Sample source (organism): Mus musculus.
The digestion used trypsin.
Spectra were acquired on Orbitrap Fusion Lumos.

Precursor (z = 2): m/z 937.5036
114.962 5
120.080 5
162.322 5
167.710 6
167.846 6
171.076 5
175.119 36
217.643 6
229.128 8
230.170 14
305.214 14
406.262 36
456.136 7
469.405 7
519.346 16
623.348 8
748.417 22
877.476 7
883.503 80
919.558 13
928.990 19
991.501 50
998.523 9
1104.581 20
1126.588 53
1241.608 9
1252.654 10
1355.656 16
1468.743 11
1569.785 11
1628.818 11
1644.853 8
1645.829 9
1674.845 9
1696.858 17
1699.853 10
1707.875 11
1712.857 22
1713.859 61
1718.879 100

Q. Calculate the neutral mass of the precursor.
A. It is 1872.993 Da, since (m/z − 1.00728) × 2 gives that value.

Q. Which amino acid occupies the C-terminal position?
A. R = arginine.

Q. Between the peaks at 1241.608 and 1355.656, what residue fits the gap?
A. The residue mass of asparagine (N) is 114.043, which matches the gap of 114.048.

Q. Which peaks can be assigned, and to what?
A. 120.08 (immonium F), 175.12 (y1+), 229.13 (y2-NH3+), 305.21 (intact tag), 406.26 (b1+), 519.35 (b2+), 623.35 (y5+), 748.42 (b4+), 883.50 (y7+), 928.99 (precursor-NH3++), 991.50 (b6+), 998.52 (y8+), 1104.58 (b7+), 1126.59 (y9+), 1241.61 (y10+), 1355.66 (y11+), 1468.74 (y12+)

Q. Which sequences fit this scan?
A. [+304.2071]-TINDQDLFLYTAR (confidence 99%)

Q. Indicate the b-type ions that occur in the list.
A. b1, b2, b4, b6 and b7.

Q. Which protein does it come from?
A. Mitogen-activated protein kinase kinase kinase 4 (Map3k4, O08648), residues 269 to 281; it is shared, with other genes numbering 1.

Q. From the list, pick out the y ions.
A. y1, y5, y7, y8, y9, y10, y11 and y12.

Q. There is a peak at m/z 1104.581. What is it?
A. mz=1104.581; ion=b7+; description=the first 7 residues (TINDQDL), charge 1+